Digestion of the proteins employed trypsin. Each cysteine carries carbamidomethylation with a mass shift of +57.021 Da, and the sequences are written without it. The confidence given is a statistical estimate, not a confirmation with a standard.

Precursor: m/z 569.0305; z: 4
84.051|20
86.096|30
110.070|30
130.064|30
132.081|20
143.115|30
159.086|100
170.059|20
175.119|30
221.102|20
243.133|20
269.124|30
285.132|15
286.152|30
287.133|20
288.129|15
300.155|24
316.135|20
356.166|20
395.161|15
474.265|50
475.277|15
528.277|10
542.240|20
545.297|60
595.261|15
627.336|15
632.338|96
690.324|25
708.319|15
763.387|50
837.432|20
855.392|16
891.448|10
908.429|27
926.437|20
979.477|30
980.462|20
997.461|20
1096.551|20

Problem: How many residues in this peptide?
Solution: Length: 20 residues.

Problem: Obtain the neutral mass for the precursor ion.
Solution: 2272.093 Da [(m/z − 1.00728) × 4].

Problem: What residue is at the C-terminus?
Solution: Arginine [R].

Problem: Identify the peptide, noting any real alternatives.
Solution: {"EALEQHFAAVWEVMSAGIER": "99%"}

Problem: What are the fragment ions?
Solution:
632.34 → y6+
545.30 → y5+
474.27 → y4+
763.39 → y7+
286.15 → y2-H2O+
979.48 → b9-H2O+
86.10 → imm(L/I)
110.07 → imm(H)
175.12 → y1+
908.43 → b8-H2O+
690.32 → b6-H2O+
300.16 → int(GIE)
1096.55 → b10+
243.13 → int(LE)
287.13 → y2-NH3+
356.17 → int(HFA)
542.24 → int(EQHF)
926.44 → b8+
980.46 → y17++
997.46 → b9+
855.39 → b7+
285.13 → int(HF)
395.16 → int(EQH)
708.32 → b6+
891.45 → b16-H2O++
528.28 → y5-NH3+